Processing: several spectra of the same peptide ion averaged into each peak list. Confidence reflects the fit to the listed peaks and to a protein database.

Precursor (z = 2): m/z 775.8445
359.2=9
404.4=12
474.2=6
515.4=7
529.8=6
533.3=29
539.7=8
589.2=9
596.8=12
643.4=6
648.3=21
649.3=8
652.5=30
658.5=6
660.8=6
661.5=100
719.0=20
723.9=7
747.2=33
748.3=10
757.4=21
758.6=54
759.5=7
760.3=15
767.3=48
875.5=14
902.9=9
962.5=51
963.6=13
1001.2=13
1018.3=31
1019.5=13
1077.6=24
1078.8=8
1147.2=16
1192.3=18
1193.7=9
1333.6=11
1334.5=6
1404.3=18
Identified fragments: b3 at 359.2, y4 at 404.4, b4 at 474.2, y5-H2O at 515.4, y5 at 533.3, y10++ at 539.7, b5 at 589.2, y11++ at 596.8, y6 at 648.3, y6 13C at 649.3, y12-H2O++ at 652.5, y12++ at 661.5, y13++ at 719.0, y7 at 747.2, y7 13C at 748.3, p-H2O++ at 767.3, y8 at 875.5, y9 at 962.5, y9 13C at 963.6, b9 at 1018.3, y10 at 1077.6, b10 at 1147.2, b12 at 1333.6, b12 13C at 1334.5
First choice: NDEDDSKVDESVAK
ID confidence: 99%
Molecular formula: C61H99N17O30; Monoisotopic mass: 1549.6744 Da; Explained intensity: 71%; Backbone bonds with an ion: 11 of 13

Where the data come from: The sample under study is from Schizosaccharomyces pombe. Note that fragmentation was by CID. Expect fragment mass errors of up to 0.5 m/z.